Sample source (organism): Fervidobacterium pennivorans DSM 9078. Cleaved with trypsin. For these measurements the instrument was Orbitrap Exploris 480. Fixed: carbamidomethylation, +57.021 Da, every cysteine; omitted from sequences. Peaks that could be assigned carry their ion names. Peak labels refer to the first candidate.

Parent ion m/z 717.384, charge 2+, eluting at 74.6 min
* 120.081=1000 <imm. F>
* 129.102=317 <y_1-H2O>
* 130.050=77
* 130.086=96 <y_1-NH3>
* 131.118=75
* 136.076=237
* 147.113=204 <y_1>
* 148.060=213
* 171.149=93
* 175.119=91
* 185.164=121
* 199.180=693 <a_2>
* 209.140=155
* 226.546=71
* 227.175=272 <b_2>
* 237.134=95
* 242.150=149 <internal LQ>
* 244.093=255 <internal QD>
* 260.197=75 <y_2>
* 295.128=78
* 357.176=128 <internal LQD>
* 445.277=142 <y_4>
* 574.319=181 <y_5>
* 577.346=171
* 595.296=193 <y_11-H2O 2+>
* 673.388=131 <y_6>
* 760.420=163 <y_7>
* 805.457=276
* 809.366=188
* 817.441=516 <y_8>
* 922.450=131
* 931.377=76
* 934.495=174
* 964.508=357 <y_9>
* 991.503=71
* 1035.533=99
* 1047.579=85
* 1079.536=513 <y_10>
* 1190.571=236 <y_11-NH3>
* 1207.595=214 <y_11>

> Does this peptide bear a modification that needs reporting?
No, none to report.

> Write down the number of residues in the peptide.
13 residues in total.

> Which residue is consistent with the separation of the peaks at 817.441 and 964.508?
Observed difference: 147.067. Matching residue: phenylalanine (F). Residue mass: 147.068.

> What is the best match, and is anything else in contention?
ILQDFGSVENALK
Reliability: 99%
Probable second peptide in the scan: HVAIVGPIADQIEPYLKER/3 at m/z 716.73, with y_1 at 175.12, b_2 at 237.13, b_6 at 577.35, y_6 at 805.46, y_7 at 934.50, y_8 at 1047.58